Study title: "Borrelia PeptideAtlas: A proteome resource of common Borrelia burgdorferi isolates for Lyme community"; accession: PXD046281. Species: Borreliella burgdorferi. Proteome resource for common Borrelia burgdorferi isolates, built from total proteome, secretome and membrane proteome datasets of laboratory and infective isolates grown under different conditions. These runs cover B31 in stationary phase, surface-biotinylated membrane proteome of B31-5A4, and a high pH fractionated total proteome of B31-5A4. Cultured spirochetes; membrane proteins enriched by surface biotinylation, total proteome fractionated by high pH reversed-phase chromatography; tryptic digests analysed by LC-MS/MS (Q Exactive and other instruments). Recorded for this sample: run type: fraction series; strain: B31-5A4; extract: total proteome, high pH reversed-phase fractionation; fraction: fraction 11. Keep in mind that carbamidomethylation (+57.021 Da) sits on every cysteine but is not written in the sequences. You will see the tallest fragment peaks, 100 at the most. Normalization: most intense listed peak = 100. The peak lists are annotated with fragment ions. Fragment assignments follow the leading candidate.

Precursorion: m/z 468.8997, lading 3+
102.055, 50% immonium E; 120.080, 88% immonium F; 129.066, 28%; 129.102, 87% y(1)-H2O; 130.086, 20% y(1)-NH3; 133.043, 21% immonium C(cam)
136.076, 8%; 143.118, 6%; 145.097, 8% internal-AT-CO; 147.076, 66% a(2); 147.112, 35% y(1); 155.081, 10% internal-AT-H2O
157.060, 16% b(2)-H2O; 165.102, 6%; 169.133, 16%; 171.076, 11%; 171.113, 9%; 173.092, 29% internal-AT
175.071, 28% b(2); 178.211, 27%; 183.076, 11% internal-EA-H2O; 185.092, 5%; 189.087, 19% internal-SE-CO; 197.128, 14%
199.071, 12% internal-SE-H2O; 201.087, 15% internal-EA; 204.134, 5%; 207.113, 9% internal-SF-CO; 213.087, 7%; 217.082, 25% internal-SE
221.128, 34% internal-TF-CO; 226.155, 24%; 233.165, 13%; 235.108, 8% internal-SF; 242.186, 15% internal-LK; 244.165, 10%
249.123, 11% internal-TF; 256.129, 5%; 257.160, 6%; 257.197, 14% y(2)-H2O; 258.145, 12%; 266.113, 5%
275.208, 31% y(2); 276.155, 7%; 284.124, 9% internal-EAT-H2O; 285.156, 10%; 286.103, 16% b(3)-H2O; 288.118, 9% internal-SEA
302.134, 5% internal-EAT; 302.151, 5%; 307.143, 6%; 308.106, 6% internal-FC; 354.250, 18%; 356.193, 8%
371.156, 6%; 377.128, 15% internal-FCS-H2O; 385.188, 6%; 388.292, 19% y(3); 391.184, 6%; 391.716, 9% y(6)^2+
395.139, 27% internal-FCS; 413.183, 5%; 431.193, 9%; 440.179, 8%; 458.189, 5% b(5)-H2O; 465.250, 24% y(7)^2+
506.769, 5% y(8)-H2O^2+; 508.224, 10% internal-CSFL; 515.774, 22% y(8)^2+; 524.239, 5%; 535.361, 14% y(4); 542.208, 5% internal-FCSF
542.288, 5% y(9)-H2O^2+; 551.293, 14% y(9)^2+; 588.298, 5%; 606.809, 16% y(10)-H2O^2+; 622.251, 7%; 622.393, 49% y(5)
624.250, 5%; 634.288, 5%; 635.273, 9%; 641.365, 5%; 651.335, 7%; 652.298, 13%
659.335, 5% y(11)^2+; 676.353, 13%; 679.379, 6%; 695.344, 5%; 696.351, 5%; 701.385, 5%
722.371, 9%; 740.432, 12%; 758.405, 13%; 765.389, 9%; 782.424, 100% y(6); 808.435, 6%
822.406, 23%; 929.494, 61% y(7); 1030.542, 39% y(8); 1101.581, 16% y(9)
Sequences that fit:
1. SSEATFCSFLKK [99%]
Modifications: only the fixed ones | Elemental formula: C62H97N15O20S | Theoretical neutral mass: 1403.6755 Da | Precursor error: +1.3 ppm | Share of listed intensity explained: 71% | Bond coverage: 11 of 11 | Observed mass: 1403.677 Da | Order not fixed by the main ion series: none